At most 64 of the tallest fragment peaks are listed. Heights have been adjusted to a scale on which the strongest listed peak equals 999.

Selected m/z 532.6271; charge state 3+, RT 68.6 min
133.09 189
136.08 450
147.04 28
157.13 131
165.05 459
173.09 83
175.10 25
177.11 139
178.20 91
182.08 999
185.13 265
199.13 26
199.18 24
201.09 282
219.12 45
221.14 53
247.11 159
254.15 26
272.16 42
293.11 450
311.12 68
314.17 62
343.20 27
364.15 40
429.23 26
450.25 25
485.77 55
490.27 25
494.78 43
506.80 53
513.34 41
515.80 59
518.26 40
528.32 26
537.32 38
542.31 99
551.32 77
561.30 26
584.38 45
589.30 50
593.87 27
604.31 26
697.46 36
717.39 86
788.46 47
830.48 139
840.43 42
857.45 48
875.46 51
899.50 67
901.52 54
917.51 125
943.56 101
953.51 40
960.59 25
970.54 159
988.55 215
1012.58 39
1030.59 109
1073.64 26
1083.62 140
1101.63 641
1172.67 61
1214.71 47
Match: IAEGFAKIISAIAEY
Confidence in the match: very strong
Modified residues: none; Formula: C75H118N16O22; Monoisotopic mass: 1594.8607 Da; Share of listed intensity explained: 65%; Bond coverage: 12 of 14; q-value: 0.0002; Taxon: Physcomitrium patens; Measured neutral mass: 1594.859 Da
Labelled peaks: Imm-Y (136.08), a2 (157.13), int(AE-CO) (173.09), y1 (182.08), b2 (185.13), int(AE) (201.09), int(ISA-H2O) (254.15), int(ISA) (272.16), y2-H2O (293.11), y2 (311.12), b3 (314.17), int(SAIA) (343.20), y3-H2O (364.15), a5 (490.27), b10-H2O 2+ (506.80), b10 2+ (515.80), b5 (518.26), b11-H2O 2+ (542.31), b11 2+ (551.32), a6 (561.30), b6 (589.30), b7 (717.39), b8 (830.48), b9 (943.56), b10-H2O (1012.58), b10 (1030.59), a11 (1073.64), b11-H2O (1083.62), b11 (1101.63), b12 (1214.71)

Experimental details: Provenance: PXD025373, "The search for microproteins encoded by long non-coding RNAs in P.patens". The sample analysed here came from Physcomitrium patens. Experimental condition: material: gametophore; extract: endogenous peptides. Sample preparation did not include digestion with a protease. The fragmentation method was HCD, and the measurements were made on Q Exactive HF.